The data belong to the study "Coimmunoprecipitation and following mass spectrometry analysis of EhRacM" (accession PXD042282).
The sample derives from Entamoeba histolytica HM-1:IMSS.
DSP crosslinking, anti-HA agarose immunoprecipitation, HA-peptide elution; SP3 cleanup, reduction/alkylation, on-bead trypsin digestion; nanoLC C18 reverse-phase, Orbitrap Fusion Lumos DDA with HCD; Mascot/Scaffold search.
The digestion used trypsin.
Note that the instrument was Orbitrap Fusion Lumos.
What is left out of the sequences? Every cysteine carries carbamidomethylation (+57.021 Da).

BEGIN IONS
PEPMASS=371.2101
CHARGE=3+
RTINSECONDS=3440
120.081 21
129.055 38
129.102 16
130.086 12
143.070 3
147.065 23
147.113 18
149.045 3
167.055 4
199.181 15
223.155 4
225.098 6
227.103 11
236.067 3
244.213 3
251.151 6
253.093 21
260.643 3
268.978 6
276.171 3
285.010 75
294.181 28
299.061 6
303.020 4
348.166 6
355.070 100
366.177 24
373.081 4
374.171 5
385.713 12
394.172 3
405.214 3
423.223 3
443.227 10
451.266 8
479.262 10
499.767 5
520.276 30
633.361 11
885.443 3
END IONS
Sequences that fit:
- LIDHLPEFK (confidence 99%)
Molecular formula: C53H82N12O14 | Calculated monoisotopic mass: 1110.6073 Da | Share of listed intensity explained: 42% | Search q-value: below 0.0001 | Protein: Sec 13 protein, putative (EHI_001050, A0A8U0WPV8) | Neutral mass: 1110.608 Da
Annotation: imm. F (120.081) | y(1)-H2O (129.102) | y(1)-NH3 (130.086) | y(1) (147.113) | a(2) (199.181) | y(4)++ (260.643) | y(2)-H2O (276.171) | y(2) (294.181) | internal IDH (366.177) | internal PEF (374.171) | y(6)++ (385.713) | y(3)-H2O (405.214) | y(3) (423.223) | y(7)++ (443.227) | a(4) (451.266) | b(4) (479.262) | y(8)++ (499.767) | y(4) (520.276) | y(5) (633.361) | y(7) (885.443)